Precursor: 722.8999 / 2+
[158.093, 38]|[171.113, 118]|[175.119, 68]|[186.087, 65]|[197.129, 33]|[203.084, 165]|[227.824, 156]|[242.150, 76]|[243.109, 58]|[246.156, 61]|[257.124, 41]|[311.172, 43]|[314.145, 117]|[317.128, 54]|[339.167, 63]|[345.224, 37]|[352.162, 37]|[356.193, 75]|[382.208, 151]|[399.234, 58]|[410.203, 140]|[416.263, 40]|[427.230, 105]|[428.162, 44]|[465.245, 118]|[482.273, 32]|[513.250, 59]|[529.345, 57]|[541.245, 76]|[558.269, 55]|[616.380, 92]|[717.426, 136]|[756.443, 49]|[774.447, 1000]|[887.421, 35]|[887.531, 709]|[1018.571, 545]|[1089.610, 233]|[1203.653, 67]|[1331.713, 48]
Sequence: LGANAMLGTSLAVAR
Confidence: confident
Intensity explained: 86%; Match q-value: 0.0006; Order taken from the database: none
Fragment matches:
[158.093, 38] = y1-NH3|[171.113, 118] = b2|[175.119, 68] = y1|[186.087, 65] = AN internal|[197.129, 33] = unassigned|[203.084, 165] = AM internal|[227.824, 156] = unassigned|[242.150, 76] = b3|[243.109, 58] = GAN internal|[246.156, 61] = y2|[257.124, 41] = ANA internal|[311.172, 43] = unassigned|[314.145, 117] = GANA internal|[317.128, 54] = NAM internal|[339.167, 63] = b4-NH3|[345.224, 37] = y3|[352.162, 37] = unassigned|[356.193, 75] = b4|[382.208, 151] = unassigned|[399.234, 58] = y4-NH3|[410.203, 140] = b5-NH3|[416.263, 40] = y4|[427.230, 105] = b5|[428.162, 44] = unassigned|[465.245, 118] = unassigned|[482.273, 32] = unassigned|[513.250, 59] = unassigned|[529.345, 57] = y5|[541.245, 76] = b6-NH3|[558.269, 55] = b6|[616.380, 92] = y6|[717.426, 136] = y7|[756.443, 49] = y8-H2O|[774.447, 1000] = y8|[887.421, 35] = unassigned|[887.531, 709] = y9|[1018.571, 545] = y10|[1089.610, 233] = y11|[1203.653, 67] = y12|[1331.713, 48] = y14

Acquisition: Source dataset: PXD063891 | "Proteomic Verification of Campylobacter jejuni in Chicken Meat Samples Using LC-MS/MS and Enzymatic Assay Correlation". Conditions of this sample: material: bacterial colonies isolated from retail chicken meat; medium: selective agar, microaerobic, 37 °C; extract: whole-cell lysate, in-gel trypsin digest. Protease used: trypsin. MS instrument: Orbitrap Exploris 240.